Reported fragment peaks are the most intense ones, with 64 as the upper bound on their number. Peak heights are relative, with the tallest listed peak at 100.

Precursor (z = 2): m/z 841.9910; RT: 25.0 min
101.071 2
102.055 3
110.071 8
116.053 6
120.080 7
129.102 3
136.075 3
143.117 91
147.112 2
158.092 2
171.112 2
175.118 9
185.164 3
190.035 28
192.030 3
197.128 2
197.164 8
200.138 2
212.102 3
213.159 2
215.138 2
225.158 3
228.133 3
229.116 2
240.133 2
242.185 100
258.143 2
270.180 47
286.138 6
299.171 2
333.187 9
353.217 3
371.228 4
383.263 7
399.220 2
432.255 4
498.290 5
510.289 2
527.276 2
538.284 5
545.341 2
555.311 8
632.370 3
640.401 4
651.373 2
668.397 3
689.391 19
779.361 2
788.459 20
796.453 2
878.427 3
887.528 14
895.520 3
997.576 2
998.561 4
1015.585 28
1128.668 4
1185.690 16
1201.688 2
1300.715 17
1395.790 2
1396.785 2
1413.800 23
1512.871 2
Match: [Carbamidomethyl]-LVLDGIQVVGSLVGTR [more likely than not, 75%]
Assignments:
242.185  a2
143.117  a1
270.180  b2
1015.585  y10
1413.800  y14
788.459  y8
689.391  y7
1300.715  y13
1185.690  y12
887.528  y9
333.187  y3
175.118  y1
555.311  b5
383.263  b3
286.138  int. LDG
498.290  b4
1128.668  y11
640.401  a6
998.561  y10-NH3
432.255  y4
371.228  int. LVGT
632.370  y6
668.397  b6
228.133  int. QV
895.520  b8
185.164  int. VL-CO
101.071  Imm-Q
796.453  b7
545.341  y5
229.116  int. LD
200.138  int. QV-CO
213.159  int. VL
158.092  y1-NH3
997.576  y10-H2O
258.143  int. GSL
399.220  int. LDGI
1512.871  y15
1396.785  y14-NH3
299.171  int. GIQ
1395.790  y14-H2O
240.133  int. GSL-H2O
171.112  b1

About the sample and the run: The protease here was trypsin. Spectra from Q Exactive HF, fragmentation method HCD.